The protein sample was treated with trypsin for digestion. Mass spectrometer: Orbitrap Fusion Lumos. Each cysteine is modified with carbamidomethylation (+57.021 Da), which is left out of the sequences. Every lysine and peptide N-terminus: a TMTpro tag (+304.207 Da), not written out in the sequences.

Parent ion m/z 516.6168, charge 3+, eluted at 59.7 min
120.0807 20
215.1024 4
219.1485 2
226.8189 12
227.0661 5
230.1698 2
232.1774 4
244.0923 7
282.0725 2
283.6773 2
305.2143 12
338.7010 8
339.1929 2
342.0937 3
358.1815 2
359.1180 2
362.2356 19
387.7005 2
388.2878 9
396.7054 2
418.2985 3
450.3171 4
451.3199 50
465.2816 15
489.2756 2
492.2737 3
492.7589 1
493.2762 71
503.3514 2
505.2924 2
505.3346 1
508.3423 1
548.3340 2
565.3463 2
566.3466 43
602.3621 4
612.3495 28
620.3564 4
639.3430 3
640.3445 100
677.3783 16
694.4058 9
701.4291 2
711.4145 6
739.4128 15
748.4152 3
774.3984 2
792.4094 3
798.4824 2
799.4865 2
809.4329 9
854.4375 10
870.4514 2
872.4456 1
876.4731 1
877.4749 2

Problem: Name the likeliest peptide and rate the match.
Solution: GMFVDQDK
Match probability: 99%

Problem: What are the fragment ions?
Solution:
120.0807  imm(F)
215.1024  int. VD
244.0923  int. DQ
283.6773  y2 2+
305.2143  tag ion
338.7010  y3-H2O 2+
339.1929  y3-NH3 2+
359.1180  int. DQD
362.2356  b1
396.7054  y4-NH3 2+
451.3199  y1
465.2816  a2
493.2762  b2
548.3340  y2-H2O
566.3466  y2
612.3495  a3
640.3445  b3
677.3783  y3-NH3
694.4058  y3
711.4145  a4
739.4128  b4
792.4094  y4-NH3
809.4329  y4
854.4375  b5

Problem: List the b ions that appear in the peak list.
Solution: b1, b2, b3, b4 and b5.